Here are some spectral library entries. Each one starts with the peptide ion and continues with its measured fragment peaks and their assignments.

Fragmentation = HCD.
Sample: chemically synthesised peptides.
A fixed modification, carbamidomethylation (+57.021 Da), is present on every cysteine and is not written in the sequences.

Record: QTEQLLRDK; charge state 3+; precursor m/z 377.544
```
371.540 = 999 precursor-H2O^3+
476.254 = 548
466.259 = 325
442.253 = 319 y7-H2O^2+
557.299 = 223
433.740 = 198
531.326 = 179 y4
322.708 = 179 y5^2+
129.102 = 176 y1-H2O
451.259 = 172 y7^2+
173.129 = 162
360.220 = 134
185.092 = 128
417.245 = 123
365.865 = 120
213.087 = 105 b2-NH3
418.241 = 105 y3
501.782 = 103 y8^2+
644.409 = 101 y5
386.737 = 101 y6^2+
147.113 = 97 y1
447.743 = 96
140.071 = 94
266.166 = 91 y4^2+
483.753 = 89 b8-H2O^2+
402.212 = 81
469.204 = 79 b4-H2O
492.758 = 79 b8^2+
175.119 = 76
359.862 = 68
304.161 = 66
514.262 = 65
585.299 = 62
130.087 = 62 y1-NH3
388.209 = 56
391.201 = 53
528.278 = 51
714.341 = 49
365.538 = 46
167.082 = 45
```
Posterior probability: 99%

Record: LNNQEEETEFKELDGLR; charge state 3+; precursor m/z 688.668
```
918.935 = 999 y15^2+
797.884 = 609 y13^2+
733.362 = 401 y12^2+
975.957 = 399 y16^2+
228.134 = 386 b2
981.442 = 359
677.319 = 350
682.994 = 304 precursor-NH3^3+
345.224 = 280 y3
861.913 = 257 y14^2+
853.403 = 211 y14-NH3^2+
702.378 = 203 y6
910.424 = 200 y15-NH3^2+
967.443 = 191 y16-NH3^2+
668.840 = 162 y11^2+
211.108 = 150 b2-NH3
788.879 = 145 y13-H2O^2+
604.319 = 145 y10^2+
489.273 = 133 y8^2+
183.113 = 104
601.611 = 100
671.643 = 96
342.177 = 95 b3
460.251 = 94 y4
573.336 = 91 y5
901.914 = 90
724.358 = 88 y12-H2O^2+
612.958 = 87 y15^3+
977.503 = 84
243.109 = 82 internal-NQ
830.478 = 80 y7
650.973 = 78 y16^3+
645.630 = 78
676.988 = 78
958.932 = 73
852.904 = 71 y14-H2O^2+
325.151 = 65 b3-NH3
601.281 = 65
200.140 = 64 a2
901.421 = 62
```
Posterior probability: 99%